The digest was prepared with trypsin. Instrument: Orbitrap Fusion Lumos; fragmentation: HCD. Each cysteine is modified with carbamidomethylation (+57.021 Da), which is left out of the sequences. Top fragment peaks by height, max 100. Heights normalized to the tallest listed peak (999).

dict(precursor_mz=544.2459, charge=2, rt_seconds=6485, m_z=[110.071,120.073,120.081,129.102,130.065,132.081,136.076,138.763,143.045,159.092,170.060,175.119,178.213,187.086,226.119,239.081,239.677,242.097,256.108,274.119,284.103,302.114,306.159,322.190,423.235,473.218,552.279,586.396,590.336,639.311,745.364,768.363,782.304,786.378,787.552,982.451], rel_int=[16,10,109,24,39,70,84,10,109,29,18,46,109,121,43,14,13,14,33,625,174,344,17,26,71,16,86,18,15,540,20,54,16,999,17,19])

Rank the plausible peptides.
- DWFSETFR (prob. 99%)

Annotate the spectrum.
* 175.119 = y1
* 322.190 = y2
* 423.235 = y3
* 552.279 = y4
* 639.311 = y5
* 786.378 = y6
* 302.114 = b2
* 768.363 = y6-H2O
* 284.103 = b2-H2O
* 274.119 = a2
* 120.081 = imm F
* 159.092 = imm W